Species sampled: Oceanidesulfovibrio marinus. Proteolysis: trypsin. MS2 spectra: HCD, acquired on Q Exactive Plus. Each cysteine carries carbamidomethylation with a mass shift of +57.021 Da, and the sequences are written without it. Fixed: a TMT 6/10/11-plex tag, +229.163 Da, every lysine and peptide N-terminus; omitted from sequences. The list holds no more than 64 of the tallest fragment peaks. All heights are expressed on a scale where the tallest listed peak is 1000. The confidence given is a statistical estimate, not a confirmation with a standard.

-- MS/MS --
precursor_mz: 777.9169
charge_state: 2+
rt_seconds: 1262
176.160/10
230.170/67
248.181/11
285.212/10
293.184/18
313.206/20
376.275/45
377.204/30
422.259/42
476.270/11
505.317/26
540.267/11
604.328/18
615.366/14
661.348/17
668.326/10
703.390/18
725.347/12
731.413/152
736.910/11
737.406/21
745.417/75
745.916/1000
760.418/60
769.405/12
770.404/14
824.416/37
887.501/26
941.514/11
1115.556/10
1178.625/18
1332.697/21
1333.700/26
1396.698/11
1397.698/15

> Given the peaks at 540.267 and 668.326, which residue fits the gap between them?
The distance between the peaks is 128.059, which fits the residue mass of glutamine (Q), 128.059.

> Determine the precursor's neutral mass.
1553.819 Da, the result of (m/z minus 1.00728) times 2.

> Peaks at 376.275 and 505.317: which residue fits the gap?
The residue mass of glutamate (E) is 129.043, which matches the gap of 129.042.

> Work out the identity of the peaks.
376.275 → y1
505.317 → y2
731.413 → y4
887.501 → y6
1178.625 → y8
377.204 → b1
540.267 → b2
668.326 → b3
725.347 → b4
824.416 → b5
476.270 → b2-CH4SO
604.328 → b3-CH4SO
661.348 → b4-CH4SO
760.418 → b5-CH4SO
1115.556 → b8-CH4SO
745.916 → prec-CH4SO 2+
769.405 → prec-NH3 2+
230.170 → cleaved tag

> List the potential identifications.
M(+15.99)YQGVPEEK
Assignment confidence: firm, 99%

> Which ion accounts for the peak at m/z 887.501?
m/z 887.501, ion y6, the last 6 residues (GVPEEK), charge 1+.

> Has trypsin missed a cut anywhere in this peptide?
None.